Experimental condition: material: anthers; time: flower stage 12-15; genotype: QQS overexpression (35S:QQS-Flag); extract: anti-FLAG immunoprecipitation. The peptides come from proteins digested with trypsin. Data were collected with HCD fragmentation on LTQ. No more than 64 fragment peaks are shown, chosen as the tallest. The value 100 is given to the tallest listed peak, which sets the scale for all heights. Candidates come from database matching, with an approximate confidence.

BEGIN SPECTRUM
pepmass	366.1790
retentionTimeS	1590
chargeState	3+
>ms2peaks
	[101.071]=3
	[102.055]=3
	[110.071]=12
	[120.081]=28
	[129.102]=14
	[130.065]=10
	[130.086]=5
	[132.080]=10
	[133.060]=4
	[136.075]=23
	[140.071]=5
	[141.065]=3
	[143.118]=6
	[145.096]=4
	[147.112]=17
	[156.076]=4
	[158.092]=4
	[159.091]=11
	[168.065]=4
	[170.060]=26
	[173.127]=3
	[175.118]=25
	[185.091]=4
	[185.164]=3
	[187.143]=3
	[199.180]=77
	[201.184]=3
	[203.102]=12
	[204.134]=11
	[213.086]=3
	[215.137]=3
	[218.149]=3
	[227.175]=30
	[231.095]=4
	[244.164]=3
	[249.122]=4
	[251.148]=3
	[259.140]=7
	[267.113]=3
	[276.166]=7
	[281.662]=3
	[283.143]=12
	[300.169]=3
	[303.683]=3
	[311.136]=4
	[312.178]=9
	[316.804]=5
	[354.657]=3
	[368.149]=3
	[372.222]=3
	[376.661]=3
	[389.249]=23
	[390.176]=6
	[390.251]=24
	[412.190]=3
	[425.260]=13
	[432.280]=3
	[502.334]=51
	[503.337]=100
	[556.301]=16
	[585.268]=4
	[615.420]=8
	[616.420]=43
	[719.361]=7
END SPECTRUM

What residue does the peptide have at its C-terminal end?
Arginine (R).

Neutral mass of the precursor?
Neutral mass = 3 × (m/z − 1.00728) = 1095.515 Da.

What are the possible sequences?
TEFYMLHR
Confidence in the match: 99%

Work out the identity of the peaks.
175.118 (y1); 312.178 (y2); 425.260 (y3); 556.301 (y4); 719.361 (y5); 231.095 (b2); 158.092 (y1-NH3); 213.086 (b2-H2O); 203.102 (a2); 102.055 (immonium E); 110.071 (immonium H); 120.081 (immonium F); 136.075 (immonium Y)

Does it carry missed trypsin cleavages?
No site was missed.

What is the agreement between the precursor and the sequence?
Expected m/z 366.1797; deviation -1.8 ppm.

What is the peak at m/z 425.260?
The ion at m/z 425.260 is y3, corresponding to the last 3 residues (LHR), charge 1+.

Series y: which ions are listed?
y1, y2, y3, y4 and y5.